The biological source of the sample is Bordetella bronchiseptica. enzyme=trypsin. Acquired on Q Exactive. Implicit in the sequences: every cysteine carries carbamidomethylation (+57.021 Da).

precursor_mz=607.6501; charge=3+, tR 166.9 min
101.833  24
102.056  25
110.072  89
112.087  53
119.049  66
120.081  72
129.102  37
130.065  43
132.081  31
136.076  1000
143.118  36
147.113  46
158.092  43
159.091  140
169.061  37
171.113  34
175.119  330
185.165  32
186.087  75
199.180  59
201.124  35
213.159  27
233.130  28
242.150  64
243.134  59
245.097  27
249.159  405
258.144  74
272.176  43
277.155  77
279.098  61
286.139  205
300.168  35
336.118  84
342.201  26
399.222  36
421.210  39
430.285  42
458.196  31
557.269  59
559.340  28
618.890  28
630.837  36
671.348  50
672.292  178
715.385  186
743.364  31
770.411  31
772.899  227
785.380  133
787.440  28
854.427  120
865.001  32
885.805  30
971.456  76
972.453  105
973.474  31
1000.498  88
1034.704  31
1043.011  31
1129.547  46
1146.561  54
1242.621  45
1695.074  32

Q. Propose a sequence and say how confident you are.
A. IYDGLIETEVEEVRR (prob. 99%)

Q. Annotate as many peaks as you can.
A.
- y1, 175.119
- y3, 430.285
- y6, 787.440
- y12^2, 715.385
- y13^2, 772.899
- y14^2, 854.427
- b2, 277.155
- y1-NH3, 158.092
- y5-NH3, 671.348
- y6-NH3, 770.411
- y8-NH3, 1000.498
- y9-NH3, 1129.547
- y10-NH3, 1242.621
- a2, 249.159
- internal GL-CO, 143.118
- internal GL, 171.113
- internal IE, 243.134
- internal YD, 279.098
- internal DGL, 286.139
- internal YDG, 336.118
- internal DGLI, 399.222
- imm E, 102.056
- imm R-NH3, 112.087
- imm Y, 136.076

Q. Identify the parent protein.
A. Phosphoenolpyruvate synthase (ppsA, A0ABR4RGW5), residues 458 to 472.

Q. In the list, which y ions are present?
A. y1, y3, y6, y12, y13 and y14.

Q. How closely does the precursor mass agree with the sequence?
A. With a calculated m/z of 607.6511, the error comes to -1.7 ppm.